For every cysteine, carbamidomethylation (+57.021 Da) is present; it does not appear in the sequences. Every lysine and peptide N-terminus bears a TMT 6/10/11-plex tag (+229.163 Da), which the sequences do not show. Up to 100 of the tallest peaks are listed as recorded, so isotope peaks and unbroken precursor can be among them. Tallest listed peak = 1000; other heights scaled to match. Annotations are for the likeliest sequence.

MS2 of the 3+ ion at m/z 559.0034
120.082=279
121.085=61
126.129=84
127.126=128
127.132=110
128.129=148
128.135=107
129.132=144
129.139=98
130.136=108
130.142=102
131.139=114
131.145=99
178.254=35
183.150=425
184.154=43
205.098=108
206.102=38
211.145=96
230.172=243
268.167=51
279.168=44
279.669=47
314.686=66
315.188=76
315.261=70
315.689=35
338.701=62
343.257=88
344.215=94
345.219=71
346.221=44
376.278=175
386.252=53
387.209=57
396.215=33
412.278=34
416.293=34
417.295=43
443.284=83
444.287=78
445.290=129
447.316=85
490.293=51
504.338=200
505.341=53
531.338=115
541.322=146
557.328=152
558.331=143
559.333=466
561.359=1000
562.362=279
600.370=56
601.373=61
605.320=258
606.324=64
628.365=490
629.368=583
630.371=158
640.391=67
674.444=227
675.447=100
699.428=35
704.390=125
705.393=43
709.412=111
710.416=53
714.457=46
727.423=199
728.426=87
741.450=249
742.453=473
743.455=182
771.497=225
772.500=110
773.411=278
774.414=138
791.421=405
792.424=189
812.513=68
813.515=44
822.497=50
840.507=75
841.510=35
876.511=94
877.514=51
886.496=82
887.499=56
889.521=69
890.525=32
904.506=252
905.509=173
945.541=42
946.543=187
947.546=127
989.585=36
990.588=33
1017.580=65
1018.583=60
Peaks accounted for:
376.278 y1
447.316 y2
504.338 y3
561.359 y4
674.444 y5
771.497 y6
386.252 y6(2+)
343.257 b1
490.293 b2
605.320 b3
704.390 b4
791.421 b5
904.506 b6
541.322 b3-CH4SO
640.391 b4-CH4SO
727.423 b5-CH4SO
773.411 b5-H2O
840.507 b6-CH4SO
886.496 b6-H2O
315.261 a1
876.511 a6
268.167 internal PIG
230.172 cleaved tag
126.129 tag reporter
127.126 tag reporter
127.132 tag reporter
128.129 tag reporter
128.135 tag reporter
129.132 tag reporter
129.139 tag reporter
130.136 tag reporter
130.142 tag reporter
131.139 tag reporter
131.145 tag reporter
505.341 y3 iso1
562.362 y4 iso1
606.324 b3 iso1
675.447 y5 iso1
705.393 b4 iso1
728.426 b5-CH4SO iso1
772.500 y6 iso1
774.414 b5-H2O iso1
792.424 b5 iso1
841.510 b6-CH4SO iso1
877.514 a6 iso1
887.499 b6-H2O iso1
905.509 b6 iso1
Assignment: IM[Oxidation]DVSLPIGGAK (near certain)
Modifications: oxidation on M2 | Chemical formula: C69[13C]8H133N15[15N]2O21S | Monoisotopic mass: 1673.9792 Da | Error: +5.5 ppm | Bond coverage: 11 of 11 | Source protein: Radical SAM domain protein (Dhaf_4172, B8FTT8) | Location: 185-196 | Neutral mass: 1673.988 Da

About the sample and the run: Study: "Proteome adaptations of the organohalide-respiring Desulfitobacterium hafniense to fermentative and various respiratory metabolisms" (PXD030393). Species of origin: Desulfitobacterium hafniense DCB-2. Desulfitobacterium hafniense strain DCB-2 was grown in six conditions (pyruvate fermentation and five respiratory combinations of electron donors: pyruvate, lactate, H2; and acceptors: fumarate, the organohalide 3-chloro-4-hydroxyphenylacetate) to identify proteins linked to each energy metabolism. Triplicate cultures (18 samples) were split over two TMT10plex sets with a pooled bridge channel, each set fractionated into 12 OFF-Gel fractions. Proteins were proteolysed with trypsin. The peptide ions were fragmented by HCD; the mass spectrometer was Orbitrap Fusion Lumos.